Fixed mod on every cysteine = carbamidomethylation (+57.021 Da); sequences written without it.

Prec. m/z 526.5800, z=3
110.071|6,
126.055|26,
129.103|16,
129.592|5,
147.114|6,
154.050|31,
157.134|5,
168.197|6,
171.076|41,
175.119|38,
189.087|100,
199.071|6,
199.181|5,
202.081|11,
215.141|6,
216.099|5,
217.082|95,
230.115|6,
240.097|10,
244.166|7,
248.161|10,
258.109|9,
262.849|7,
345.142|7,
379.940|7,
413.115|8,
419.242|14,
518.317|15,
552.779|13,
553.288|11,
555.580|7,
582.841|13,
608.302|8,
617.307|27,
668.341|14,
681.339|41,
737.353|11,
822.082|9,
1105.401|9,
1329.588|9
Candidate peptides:
1) SEQESGNGRDVLMR - 0.90
Mods: none | Matched intensity: 59% | Measured neutral mass: 1576.718 Da
What each peak is:
| m/z | ion |
|---|---|
| 175.119 | y1 |
| 419.242 | y3 |
| 518.317 | y4 |
| 552.779 | y10 2+ |
| 617.307 | y11 2+ |
| 681.339 | y12 2+ |
| 217.082 | b2 |
| 345.142 | b3 |
| 608.302 | y11-H2O 2+ |
| 737.353 | y13-NH3 2+ |
| 199.071 | b2-H2O |
| 189.087 | a2 |
| 230.115 | internal EQ-CO |
| 240.097 | internal EQ-H2O |
| 258.109 | internal EQ |

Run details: The sample derives from Homo sapiens. The proteins had been digested by trypsin. The experiment used HCD for fragmentation.